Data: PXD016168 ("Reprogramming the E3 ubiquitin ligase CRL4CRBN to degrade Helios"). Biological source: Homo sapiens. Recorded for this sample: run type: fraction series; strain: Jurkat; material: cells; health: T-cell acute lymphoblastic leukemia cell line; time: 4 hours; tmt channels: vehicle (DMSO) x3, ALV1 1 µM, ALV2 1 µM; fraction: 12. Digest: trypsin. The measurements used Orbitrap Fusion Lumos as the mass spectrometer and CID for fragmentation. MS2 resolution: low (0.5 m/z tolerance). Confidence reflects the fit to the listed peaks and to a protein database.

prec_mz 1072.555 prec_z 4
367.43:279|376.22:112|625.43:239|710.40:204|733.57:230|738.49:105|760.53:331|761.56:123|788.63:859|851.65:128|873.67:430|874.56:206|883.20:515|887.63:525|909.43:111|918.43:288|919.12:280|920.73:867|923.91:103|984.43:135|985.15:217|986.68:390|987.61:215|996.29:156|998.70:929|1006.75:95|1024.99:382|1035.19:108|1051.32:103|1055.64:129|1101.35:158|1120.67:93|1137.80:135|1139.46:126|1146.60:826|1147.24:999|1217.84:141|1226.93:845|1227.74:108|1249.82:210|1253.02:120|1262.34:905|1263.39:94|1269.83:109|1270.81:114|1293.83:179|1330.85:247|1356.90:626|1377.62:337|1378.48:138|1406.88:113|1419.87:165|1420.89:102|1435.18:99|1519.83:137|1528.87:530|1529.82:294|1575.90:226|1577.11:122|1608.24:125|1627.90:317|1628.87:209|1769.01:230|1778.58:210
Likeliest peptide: [TMT6plex]-AEC[Carbamidomethyl]GLLLSPVSGDVHAC[Carbamidomethyl]PFGGSVGDGVGIGGESADK[TMT6plex]K[TMT6plex], 0.99
Modifications: a TMT 6/10/11-plex tag on the N-terminus, carbamidomethylation on C3, carbamidomethylation on C17, a TMT 6/10/11-plex tag on K36 and a TMT 6/10/11-plex tag on K37
Formula: C176[13C]12H303N46[15N]3O60S2
Theoretical neutral mass: 4286.1920 Da
Matched intensity: 76%
Backbone bonds with an ion: 19 of 36
Taxon: Homo sapiens
Neutral mass: 4286.191 Da
Peak annotations: 367.43 y2++, 376.22 y1+, 625.43 y8++, 733.57 y2+, 760.53 b5+, 761.56 b5+ isotope, 788.63 y12++, 873.67 b6+, 874.56 b6+ isotope, 883.20 b15++, 887.63 y23+++, 920.73 y24+++, 986.68 b7+, 987.61 b7+ isotope, 996.29 y17++, 998.70 b17++, 1006.75 y5+, 1024.99 y18++, 1055.64 b8-H2O+, 1101.35 y30+++, 1120.67 b19++, 1137.80 y20-H2O++, 1146.60 y20++, 1217.84 y21-H2O++, 1226.93 y21++, 1249.82 y8+, 1262.34 y22++, 1269.83 b10+, 1270.81 b23++, 1330.85 y23++, 1356.90 b11+ or b25++, 1419.87 y10+, 1420.89 y10+ isotope, 1435.18 b27++, 1519.83 b29++, 1528.87 b13+, 1529.82 b13+ isotope, 1575.90 y12+, 1608.24 y29++, 1627.90 b14+, 1628.87 b14+ isotope, 1769.01 b35-H2O++